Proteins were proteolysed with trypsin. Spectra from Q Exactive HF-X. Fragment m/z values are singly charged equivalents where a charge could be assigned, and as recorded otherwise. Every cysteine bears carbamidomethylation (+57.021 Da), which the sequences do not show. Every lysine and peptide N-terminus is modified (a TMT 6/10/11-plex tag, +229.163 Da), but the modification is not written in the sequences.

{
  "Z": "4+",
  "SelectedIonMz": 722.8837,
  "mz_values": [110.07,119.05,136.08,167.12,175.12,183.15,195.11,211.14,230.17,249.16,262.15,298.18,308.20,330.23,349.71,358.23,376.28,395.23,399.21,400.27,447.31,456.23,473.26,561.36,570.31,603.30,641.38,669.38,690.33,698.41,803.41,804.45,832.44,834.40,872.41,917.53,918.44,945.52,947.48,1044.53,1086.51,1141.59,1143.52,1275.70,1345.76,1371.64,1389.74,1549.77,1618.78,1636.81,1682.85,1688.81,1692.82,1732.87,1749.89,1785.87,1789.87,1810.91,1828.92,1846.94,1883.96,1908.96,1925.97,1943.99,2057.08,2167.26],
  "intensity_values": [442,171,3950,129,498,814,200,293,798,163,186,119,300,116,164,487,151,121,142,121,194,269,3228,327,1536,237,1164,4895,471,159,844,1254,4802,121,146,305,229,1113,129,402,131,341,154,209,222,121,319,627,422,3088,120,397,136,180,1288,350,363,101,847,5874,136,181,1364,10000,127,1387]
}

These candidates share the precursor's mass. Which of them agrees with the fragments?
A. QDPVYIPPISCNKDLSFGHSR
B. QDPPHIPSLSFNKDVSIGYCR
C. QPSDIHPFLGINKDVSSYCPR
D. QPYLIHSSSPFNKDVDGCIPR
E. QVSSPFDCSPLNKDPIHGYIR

QDPVYIPPISCNKDLSFGHSR, option A. Ion matches (b and y): 22 for A, 4 for B, 2 for C, 3 for D and 2 for E.

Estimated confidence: firm, 99%
Identified fragments: 110.07 [imm(H)], 136.08 [imm(Y)], 167.12 [internal PP-CO], 175.12 [y1], 183.15 [internal IP-CO], 195.11 [internal PP], 211.14 [internal IP], 230.17 [tag ion], 262.15 [y2], 298.18 [internal PIS], 308.20 [internal IPP], 330.23 [a1], 358.23 [b1], 395.23 [internal PPIS], 399.21 [y3], 456.23 [y4], 473.26 [b2], 570.31 [b3], 603.30 [y5], 641.38 [a4], 669.38 [b4], 690.33 [y6], 803.41 [y7], 804.45 [a5], 832.44 [b5], 917.53 [a6], 918.44 [y8], 945.52 [b6], 1275.70 [y9], 1389.74 [y10], 1549.77 [y11], 1618.78 [y12-H2O], 1636.81 [y12], 1732.87 [y13-NH3], 1749.89 [y13], 1828.92 [y14-H2O], 1846.94 [y14], 1925.97 [y15-H2O], 1943.99 [y15], 2057.08 [y16]